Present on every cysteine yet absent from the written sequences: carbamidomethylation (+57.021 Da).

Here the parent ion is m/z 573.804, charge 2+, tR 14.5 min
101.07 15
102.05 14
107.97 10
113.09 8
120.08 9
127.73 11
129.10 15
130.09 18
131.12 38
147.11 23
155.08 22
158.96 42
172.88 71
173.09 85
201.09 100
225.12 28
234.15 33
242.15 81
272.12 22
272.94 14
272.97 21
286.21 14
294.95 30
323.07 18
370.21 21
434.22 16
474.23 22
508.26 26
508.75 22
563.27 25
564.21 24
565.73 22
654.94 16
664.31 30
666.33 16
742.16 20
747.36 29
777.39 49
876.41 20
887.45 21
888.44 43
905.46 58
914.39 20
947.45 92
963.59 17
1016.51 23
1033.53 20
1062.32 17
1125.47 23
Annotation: 147.11 y1 +K, 434.22 y4 +ETG, 563.27 y5 +E, 664.31 y6 +T, 777.39 y7 +L, 905.46 y8 +Q, 242.15 b2 +IQ, 370.21 b3 +Q, 129.10 y1-18, 130.09 y1-17, 887.45 y8-18, 508.26 y9-18^2, 508.75 y9-17^2, 225.12 b2-17, 101.07 immonium Q, 102.05 immonium E
Call: IQQLTEETGK
Match confidence: 99%
Modified residues: none; Molecular formula: C48H83N13O19; Matched intensity: 32%; Bond coverage: 6 of 9; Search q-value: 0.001; Measured neutral mass: 1145.593 Da; Order not shown by the fragments: I1-Q2, E7-G9

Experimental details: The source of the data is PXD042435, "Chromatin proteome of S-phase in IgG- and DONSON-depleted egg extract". The sample was sourced from Xenopus laevis. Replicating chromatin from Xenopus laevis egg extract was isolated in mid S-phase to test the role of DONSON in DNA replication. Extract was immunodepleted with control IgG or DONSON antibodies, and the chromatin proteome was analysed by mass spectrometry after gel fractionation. Sample conditions: material: egg extract replicating chromatin; fraction: band 03. Proteolysis was carried out with trypsin. Source instrument: Orbitrap Fusion Lumos.